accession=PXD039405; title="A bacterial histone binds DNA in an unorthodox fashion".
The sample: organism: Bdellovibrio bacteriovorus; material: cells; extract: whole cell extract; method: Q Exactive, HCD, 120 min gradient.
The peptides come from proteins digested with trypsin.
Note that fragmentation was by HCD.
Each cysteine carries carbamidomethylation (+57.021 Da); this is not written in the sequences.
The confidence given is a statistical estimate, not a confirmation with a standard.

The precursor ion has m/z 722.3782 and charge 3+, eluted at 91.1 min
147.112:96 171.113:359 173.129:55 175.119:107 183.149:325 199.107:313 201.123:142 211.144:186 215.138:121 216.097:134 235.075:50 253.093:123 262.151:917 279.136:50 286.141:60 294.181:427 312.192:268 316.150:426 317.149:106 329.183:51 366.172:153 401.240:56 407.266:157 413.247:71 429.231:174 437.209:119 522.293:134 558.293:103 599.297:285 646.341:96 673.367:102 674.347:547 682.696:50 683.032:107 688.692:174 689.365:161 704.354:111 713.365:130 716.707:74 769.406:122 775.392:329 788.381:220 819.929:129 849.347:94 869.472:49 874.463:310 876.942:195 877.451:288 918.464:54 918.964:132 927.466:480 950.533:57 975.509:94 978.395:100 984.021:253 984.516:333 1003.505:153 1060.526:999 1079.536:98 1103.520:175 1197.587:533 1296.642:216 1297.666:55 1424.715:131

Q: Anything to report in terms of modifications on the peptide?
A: None.

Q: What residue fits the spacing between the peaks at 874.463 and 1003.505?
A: The spacing of 129.042 matches glutamate (E), whose residue mass is 129.043.

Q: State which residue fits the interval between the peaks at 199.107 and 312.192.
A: Taking the difference yields 113.085, in agreement with leucine or isoleucine (L/I), residue mass 113.084.

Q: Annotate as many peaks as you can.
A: 175.119 = y1, 262.151 = y2, 674.347 = y6, 775.392 = y7, 874.463 = y8, 1003.505 = y9, 1060.526 = y10, 1197.587 = y11, 599.297 = y11^2, 1296.642 = y12, 1424.715 = y13, 769.406 = y14^2, 819.929 = y15^2, 876.942 = y16^2, 927.466 = y17^2, 984.021 = y18^2, 688.692 = y19^3, 199.107 = b2, 312.192 = b3, 869.472 = b8, 646.341 = b12^2, 704.354 = y13-NH3^2, 918.464 = y17-H2O^2, 918.964 = y17-NH3^2, 975.509 = y18-NH3^2, 294.181 = b3-H2O, 950.533 = b9-H2O, 171.113 = a2, 716.707 = p-NH3^3, 173.129 = int VT-CO, 183.149 = int PL-CO, 201.123 = int VT, 211.144 = int PL, 215.138 = int LT, 216.097 = int TN, 286.141 = int GEV, 316.150 = int LSD, 329.183 = int LTN, 877.451 = y16^2 M+1, 984.516 = y18^2 M+1

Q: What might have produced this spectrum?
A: TPLTNTLQVHGEVTPLSDSR - 99%